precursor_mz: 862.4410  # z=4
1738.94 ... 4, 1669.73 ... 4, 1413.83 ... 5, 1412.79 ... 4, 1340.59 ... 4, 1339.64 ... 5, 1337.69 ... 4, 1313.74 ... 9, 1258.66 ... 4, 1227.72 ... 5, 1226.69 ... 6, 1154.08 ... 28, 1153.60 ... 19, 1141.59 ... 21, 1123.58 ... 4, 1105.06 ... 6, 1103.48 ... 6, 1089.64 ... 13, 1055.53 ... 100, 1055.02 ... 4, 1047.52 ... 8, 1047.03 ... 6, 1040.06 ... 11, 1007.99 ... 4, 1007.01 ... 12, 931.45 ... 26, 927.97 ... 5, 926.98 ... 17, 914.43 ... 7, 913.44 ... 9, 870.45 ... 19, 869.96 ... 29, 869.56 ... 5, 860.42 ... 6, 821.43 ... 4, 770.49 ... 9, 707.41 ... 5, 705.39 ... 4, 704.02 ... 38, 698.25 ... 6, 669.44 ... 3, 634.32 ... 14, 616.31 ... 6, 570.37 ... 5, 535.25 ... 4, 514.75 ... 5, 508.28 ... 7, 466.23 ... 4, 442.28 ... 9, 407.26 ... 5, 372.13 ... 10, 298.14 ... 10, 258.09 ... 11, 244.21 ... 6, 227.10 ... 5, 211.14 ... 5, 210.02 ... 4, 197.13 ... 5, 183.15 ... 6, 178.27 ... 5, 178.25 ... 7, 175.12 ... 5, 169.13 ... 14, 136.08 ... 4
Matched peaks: 136.08 immonium Y; 169.13 internal PV-CO; 175.12 y_1; 183.15 internal PL-CO; 197.13 internal PV; 211.14 internal PL; 227.10 internal PE; 258.09 internal PC(+57.02); 298.14 internal PEA; 372.13 internal PC(+57.02)N; 407.26 internal PLPV; 442.28 y_4; 508.28 internal PEAPL; 570.37 y_5; 616.31 b_6-H2O; 634.32 b_6; 669.44 y_6; 698.25 internal PC(+57.02)NPND; 704.02 y_19³⁺; 770.49 y_7; 821.43 y_15²⁺; 860.42 b_8; 869.56 y_8; 869.96 y_16²⁺; 913.44 b_9-H2O; 914.43 b_9-NH3; 926.98 y_17²⁺; 931.45 b_9; 1007.01 y_18²⁺; 1047.03 y_19-NH3²⁺; 1055.53 y_19²⁺; 1089.64 y_10; 1105.06 y_20²⁺; 1123.58 b_11-H2O; 1141.59 b_11; 1153.60 y_21²⁺; 1226.69 y_11; 1258.66 y_23²⁺; 1313.74 y_12; 1337.69 b_13; 1412.79 y_13; 1738.94 y_16
Call: VTGTQFPEAPLPVPC(+57.02)NPNDVSHGYVTVKPGIR
Certainty: almost certain
Modified residues: carbamidomethylation on C15 | Calculated monoisotopic mass: 3445.7453 Da | From protein: Bifunctional epoxide hydrolase 2 (Ephx2, P34914) | Residues: 216-247 | Neutral mass: 3445.735 Da

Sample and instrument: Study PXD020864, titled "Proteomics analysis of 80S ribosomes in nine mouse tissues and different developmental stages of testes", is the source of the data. Origin (species): Mus musculus. Recorded for this sample: material: liver; time: adult; extract: 80S ribosome (monosome) proteins. Digestion: trypsin. Tandem mass spectra were obtained on Orbitrap Fusion Lumos by means of HCD fragmentation.